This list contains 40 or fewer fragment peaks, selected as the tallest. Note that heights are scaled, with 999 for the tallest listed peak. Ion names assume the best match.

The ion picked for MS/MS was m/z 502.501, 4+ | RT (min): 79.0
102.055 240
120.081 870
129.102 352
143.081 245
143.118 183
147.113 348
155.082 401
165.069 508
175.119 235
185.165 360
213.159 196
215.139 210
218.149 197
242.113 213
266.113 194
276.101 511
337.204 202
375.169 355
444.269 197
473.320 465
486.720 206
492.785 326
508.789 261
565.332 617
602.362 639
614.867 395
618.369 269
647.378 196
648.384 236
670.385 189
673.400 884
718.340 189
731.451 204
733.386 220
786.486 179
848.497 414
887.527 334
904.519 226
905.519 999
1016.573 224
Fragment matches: 147.113 [y1 +K], 486.720 [y9(2+)], 129.102 [y1-18], 102.055 [imm. E], 120.081 [imm. F]
Best match: LDGKDVFFLTGTDEHGQK (60%)
Precursor neutral mass: 2005.975 Da
Probably co-isolated: M(ox)QVIETLAEGLKR, 3+, precursor 501.94. Ions: 175.119 [y1], 276.101 [b2], 375.169 [b3], 473.320 [y4], 602.362 [y5], 673.400 [y6], 718.340 [b6], 786.486 [y7], 887.527 [y8], 1016.573 [y9]

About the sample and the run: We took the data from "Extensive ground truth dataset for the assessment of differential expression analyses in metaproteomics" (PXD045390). Proteins were cut into peptides with trypsin. Instrument: Orbitrap Exploris 480; fragmentation: HCD.